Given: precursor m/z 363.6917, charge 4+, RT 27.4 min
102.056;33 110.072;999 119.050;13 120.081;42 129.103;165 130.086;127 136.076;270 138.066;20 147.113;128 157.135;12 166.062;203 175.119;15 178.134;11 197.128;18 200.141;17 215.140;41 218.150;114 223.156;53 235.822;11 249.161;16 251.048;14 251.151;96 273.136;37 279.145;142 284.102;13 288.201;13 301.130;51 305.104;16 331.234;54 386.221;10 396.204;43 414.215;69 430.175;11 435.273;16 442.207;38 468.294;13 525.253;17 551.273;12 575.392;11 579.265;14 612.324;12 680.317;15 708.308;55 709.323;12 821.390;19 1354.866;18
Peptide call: (fo)-HLYHELYHLAK, moderate, 70%
Precursor neutral mass: 1450.738 Da
Explained peaks: 110.072 (imm. H), 136.076 (imm. Y), 166.062 (b1), 129.103 (y1-H2O), 279.145 (b2), 147.113 (y1), 130.086 (y1-NH3), 218.150 (y2), 251.151 (a2), 414.215 (a3), 708.308 (b5), 331.234 (y3), 301.130 (int YH), 442.207 (b3), 273.136 (int YH-CO), 102.056 (imm. E), 138.066 (a1), 821.390 (b6), 200.141 (y2-H2O), 680.317 (a5), 579.265 (b4), 468.294 (y4), 551.273 (a4), 430.175 (int YHE)

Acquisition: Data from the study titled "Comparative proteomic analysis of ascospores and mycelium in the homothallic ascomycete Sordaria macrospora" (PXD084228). Organism(s): Sordaria macrospora. Conditions of this sample: genotype: wild type; medium: SWG medium. For digestion, trypsin was used. Spectra were acquired by HCD fragmentation; the instrument was Q Exactive HF.